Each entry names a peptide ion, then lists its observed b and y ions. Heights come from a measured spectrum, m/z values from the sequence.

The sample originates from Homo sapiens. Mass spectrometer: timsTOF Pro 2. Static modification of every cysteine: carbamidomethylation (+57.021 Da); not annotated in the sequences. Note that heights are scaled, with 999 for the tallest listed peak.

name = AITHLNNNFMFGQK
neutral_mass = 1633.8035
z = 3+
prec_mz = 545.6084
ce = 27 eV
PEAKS
m/z:275.171 height:50 assignment:y2,
m/z:332.193 height:145 assignment:y3,
m/z:382.706 height:107 assignment:b7 2+,
m/z:423.235 height:180 assignment:b4,
m/z:439.728 height:197 assignment:b8 2+,
m/z:479.261 height:999 assignment:y4,
m/z:513.262 height:85 assignment:b9 2+,
m/z:536.319 height:112 assignment:b5,
m/z:610.302 height:655 assignment:y5,
m/z:650.362 height:104 assignment:b6,
m/z:675.325 height:93 assignment:y11 2+,
m/z:725.848 height:135 assignment:y12 2+,
m/z:757.370 height:140 assignment:y6,
m/z:764.405 height:228 assignment:b7,
m/z:871.413 height:97 assignment:y7,
m/z:878.448 height:304 assignment:b8,
m/z:985.456 height:26 assignment:y8,
m/z:1025.516 height:104 assignment:b9,
m/z:1099.499 height:24 assignment:y9,
m/z:1212.583 height:59 assignment:y10

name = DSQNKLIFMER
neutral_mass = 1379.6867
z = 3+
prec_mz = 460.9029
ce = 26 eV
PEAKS
m/z:435.202 height:102 assignment:y3,
m/z:573.263 height:111 assignment:b5,
m/z:582.270 height:999 assignment:y4,
m/z:686.347 height:740 assignment:b6,
m/z:695.354 height:92 assignment:y5,
m/z:808.439 height:278 assignment:y6,
m/z:936.534 height:231 assignment:y7,
m/z:946.499 height:351 assignment:b8

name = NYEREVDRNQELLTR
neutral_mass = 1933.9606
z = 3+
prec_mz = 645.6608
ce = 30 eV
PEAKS
m/z:276.167 height:308 assignment:y2,
m/z:389.251 height:259 assignment:y3,
m/z:502.335 height:641 assignment:y4,
m/z:515.294 height:839 assignment:y8 2+,
m/z:531.752 height:654 assignment:b8 2+,
m/z:588.773 height:148 assignment:b9 2+,
m/z:622.341 height:308 assignment:y10 2+,
m/z:652.803 height:123 assignment:b10 2+,
m/z:692.300 height:247 assignment:b5,
m/z:717.324 height:740 assignment:b11 2+,
m/z:759.436 height:358 assignment:y6,
m/z:773.866 height:530 assignment:b12 2+,
m/z:791.368 height:530 assignment:b6,
m/z:830.408 height:395 assignment:b13 2+,
m/z:873.479 height:654 assignment:y7,
m/z:906.395 height:999 assignment:b7

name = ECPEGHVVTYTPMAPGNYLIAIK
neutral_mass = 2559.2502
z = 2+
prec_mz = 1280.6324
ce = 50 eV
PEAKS
m/z:710.256 height:999 assignment:b6,
m/z:809.325 height:175 assignment:b7,
m/z:908.393 height:421 assignment:b8,
m/z:988.583 height:193 assignment:y9,
m/z:1059.620 height:806 assignment:y10,
m/z:1287.713 height:526 assignment:y12,
m/z:1388.761 height:210 assignment:y13

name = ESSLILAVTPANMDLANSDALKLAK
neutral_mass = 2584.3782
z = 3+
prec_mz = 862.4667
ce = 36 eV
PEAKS
m/z:417.198 height:835 assignment:b4,
m/z:459.329 height:141 assignment:y4,
m/z:530.282 height:999 assignment:b5,
m/z:572.413 height:235 assignment:y5,
m/z:714.403 height:740 assignment:b7,
m/z:813.472 height:505 assignment:b8,
m/z:836.440 height:623 assignment:y16 2+,
m/z:845.509 height:259 assignment:y8,
m/z:886.964 height:740 assignment:y17 2+,
m/z:936.498 height:153 assignment:y18 2+,
m/z:972.017 height:517 assignment:y19 2+,
m/z:1028.559 height:976 assignment:y20 2+,
m/z:1085.101 height:282 assignment:y21 2+,
m/z:1141.643 height:129 assignment:y22 2+,
m/z:1258.700 height:118 assignment:y12,
m/z:1671.873 height:247 assignment:y16

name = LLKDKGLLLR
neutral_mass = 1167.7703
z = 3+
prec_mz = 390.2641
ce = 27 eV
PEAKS
m/z:288.203 height:571 assignment:y2,
m/z:355.270 height:107 assignment:b3,
m/z:401.287 height:999 assignment:y3,
m/z:470.297 height:357 assignment:b4,
m/z:514.371 height:473 assignment:y4,
m/z:571.393 height:785 assignment:y5,
m/z:655.414 height:223 assignment:b6,
m/z:814.515 height:651 assignment:y7

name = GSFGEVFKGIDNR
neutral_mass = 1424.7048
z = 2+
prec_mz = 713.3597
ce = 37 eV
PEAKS
m/z:289.162 height:595 assignment:y2,
m/z:349.151 height:606 assignment:b4,
m/z:404.189 height:276 assignment:y3,
m/z:478.193 height:489 assignment:b5,
m/z:517.273 height:404 assignment:y4,
m/z:574.294 height:659 assignment:y5,
m/z:577.262 height:128 assignment:b6,
m/z:702.389 height:128 assignment:y6,
m/z:724.330 height:372 assignment:b7,
m/z:849.458 height:510 assignment:y7,
m/z:948.526 height:383 assignment:y8,
m/z:1077.569 height:106 assignment:y9,
m/z:1134.590 height:999 assignment:y10,
m/z:1137.557 height:244 assignment:b11,
m/z:1281.659 height:128 assignment:y11

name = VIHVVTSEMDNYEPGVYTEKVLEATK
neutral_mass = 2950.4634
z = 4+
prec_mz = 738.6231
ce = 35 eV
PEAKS
m/z:350.219 height:395 assignment:b3,
m/z:433.243 height:140 assignment:b8 2+,
m/z:448.240 height:120 assignment:y4,
m/z:449.287 height:359 assignment:b4,
m/z:548.355 height:921 assignment:b5,
m/z:556.276 height:125 assignment:b10 2+,
m/z:561.324 height:364 assignment:y5,
m/z:591.324 height:375 assignment:y10 2+,
m/z:613.298 height:166 assignment:b11 2+,
m/z:649.403 height:520 assignment:b6,
m/z:660.393 height:140 assignment:y6,
m/z:669.369 height:338 assignment:y12 2+,
m/z:694.829 height:114 assignment:b12 2+,
m/z:717.896 height:999 assignment:y13 2+,
m/z:736.435 height:229 assignment:b7,
m/z:782.417 height:52 assignment:y14 2+,
m/z:788.488 height:198 assignment:y7,
m/z:863.949 height:120 assignment:y15 2+,
m/z:865.478 height:463 assignment:b8,
m/z:917.530 height:52 assignment:y8,
m/z:920.970 height:130 assignment:y16 2+,
m/z:978.483 height:104 assignment:y17 2+,
m/z:996.518 height:208 assignment:b9,
m/z:1017.977 height:172 assignment:b18 2+,
m/z:1018.578 height:270 assignment:y9,
m/z:1111.545 height:270 assignment:b10,
m/z:1152.041 height:52 assignment:y20 2+,
m/z:1181.641 height:156 assignment:y10,
m/z:1225.588 height:193 assignment:b11,
m/z:1434.784 height:161 assignment:y13,
m/z:1517.694 height:57 assignment:b13

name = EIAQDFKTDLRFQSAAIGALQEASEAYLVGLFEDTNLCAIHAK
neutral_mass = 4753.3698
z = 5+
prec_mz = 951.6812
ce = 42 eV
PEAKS
m/z:355.209 height:752 assignment:y3,
m/z:468.293 height:148 assignment:y4,
m/z:539.330 height:493 assignment:y5,
m/z:557.257 height:308 assignment:b5,
m/z:581.293 height:123 assignment:b10 2+,
m/z:636.306 height:469 assignment:y11 2+,
m/z:699.361 height:308 assignment:y6,
m/z:704.325 height:284 assignment:b6,
m/z:766.382 height:641 assignment:y13 2+,
m/z:794.893 height:123 assignment:y14 2+,
m/z:796.907 height:456 assignment:b13 2+,
m/z:812.445 height:123 assignment:y7,
m/z:832.420 height:481 assignment:b7,
m/z:840.423 height:592 assignment:b14 2+,
m/z:844.427 height:974 assignment:y15 2+,
m/z:875.942 height:752 assignment:b15 2+,
m/z:900.969 height:604 assignment:y16 2+,
m/z:911.460 height:358 assignment:b16 2+,
m/z:926.488 height:555 assignment:y8,
m/z:933.468 height:136 assignment:b8,
m/z:968.002 height:382 assignment:b17 2+,
m/z:982.501 height:284 assignment:y17 2+,
m/z:996.513 height:321 assignment:b18 2+,
m/z:1018.020 height:493 assignment:y18 2+,
m/z:1027.535 height:542 assignment:y9,
m/z:1032.031 height:518 assignment:b19 2+,
m/z:1082.541 height:542 assignment:y19 2+,
m/z:1088.573 height:308 assignment:b20 2+,
m/z:1126.057 height:999 assignment:y20 2+,
m/z:1142.562 height:469 assignment:y10,
m/z:1152.603 height:123 assignment:b21 2+,
m/z:1161.575 height:863 assignment:y21 2+,
m/z:1161.579 height:308 assignment:b10,
m/z:1217.124 height:542 assignment:b22 2+,
m/z:1226.097 height:271 assignment:y22 2+,
m/z:1271.605 height:555 assignment:y11,
m/z:1382.187 height:419 assignment:y25 2+,
m/z:1396.198 height:530 assignment:b26 2+,
m/z:1418.673 height:358 assignment:y12,
m/z:1588.779 height:592 assignment:y14,
m/z:1592.807 height:530 assignment:b13,
m/z:1687.847 height:123 assignment:y15

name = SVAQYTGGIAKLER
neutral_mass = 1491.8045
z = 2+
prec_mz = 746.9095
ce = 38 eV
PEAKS
m/z:258.145 height:830 assignment:b3,
m/z:386.203 height:999 assignment:b4,
m/z:417.246 height:141 assignment:y3,
m/z:545.341 height:366 assignment:y4,
m/z:616.378 height:295 assignment:y5,
m/z:843.505 height:281 assignment:y8,
m/z:944.552 height:520 assignment:y9,
m/z:1107.616 height:676 assignment:y10,
m/z:1306.711 height:141 assignment:y12,
m/z:1318.700 height:197 assignment:b13

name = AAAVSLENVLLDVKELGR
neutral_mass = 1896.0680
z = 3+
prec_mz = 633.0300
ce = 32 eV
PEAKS
m/z:313.187 height:838 assignment:b4,
m/z:351.219 height:353 assignment:y6 2+,
m/z:474.267 height:426 assignment:y4,
m/z:521.816 height:881 assignment:y9 2+,
m/z:571.351 height:529 assignment:y10 2+,
m/z:602.362 height:441 assignment:y5,
m/z:628.372 height:367 assignment:y11 2+,
m/z:642.346 height:382 assignment:b7,
m/z:701.430 height:147 assignment:y6,
m/z:749.435 height:749 assignment:y13 2+,
m/z:792.951 height:999 assignment:y14 2+,
m/z:816.457 height:543 assignment:y7,
m/z:842.486 height:720 assignment:y15 2+,
m/z:878.004 height:925 assignment:y16 2+,
m/z:929.541 height:147 assignment:y8,
m/z:1042.625 height:881 assignment:y9,
m/z:1255.737 height:147 assignment:y11,
m/z:1384.779 height:176 assignment:y12

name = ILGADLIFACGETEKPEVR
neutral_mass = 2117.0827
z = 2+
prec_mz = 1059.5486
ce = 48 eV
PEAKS
m/z:355.234 height:655 assignment:b4,
m/z:403.230 height:500 assignment:y3,
m/z:470.261 height:999 assignment:b5,
m/z:500.283 height:655 assignment:y4,
m/z:583.345 height:172 assignment:b6,
m/z:628.378 height:448 assignment:y5,
m/z:696.429 height:568 assignment:b7,
m/z:757.420 height:620 assignment:y6,
m/z:858.468 height:379 assignment:y7,
m/z:914.535 height:190 assignment:b9,
m/z:1074.565 height:413 assignment:b10,
m/z:1204.563 height:190 assignment:y10,
m/z:1260.629 height:586 assignment:b12,
m/z:1275.600 height:396 assignment:y11,
m/z:1422.668 height:172 assignment:y12,
m/z:1535.752 height:172 assignment:y13

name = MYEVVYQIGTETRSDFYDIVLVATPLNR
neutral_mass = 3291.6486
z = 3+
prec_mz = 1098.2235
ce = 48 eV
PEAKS
m/z:295.111 height:360 assignment:b2,
m/z:424.154 height:697 assignment:b3,
m/z:499.299 height:999 assignment:y4,
m/z:523.222 height:476 assignment:b4,
m/z:600.346 height:523 assignment:y5,
m/z:622.291 height:128 assignment:b5,
m/z:671.383 height:593 assignment:y6,
m/z:770.452 height:244 assignment:y7,
m/z:785.354 height:546 assignment:b6,
m/z:883.536 height:279 assignment:y8,
m/z:982.604 height:558 assignment:y9,
m/z:1026.496 height:453 assignment:b8,
m/z:1083.518 height:128 assignment:b9,
m/z:1095.688 height:116 assignment:y10,
m/z:1105.576 height:256 assignment:y19 2+,
m/z:1134.087 height:430 assignment:y20 2+,
m/z:1190.629 height:418 assignment:y21 2+,
m/z:1205.567 height:395 assignment:b20 2+,
m/z:1254.658 height:314 assignment:y22 2+,
m/z:1262.109 height:627 assignment:b21 2+,
m/z:1336.190 height:581 assignment:y23 2+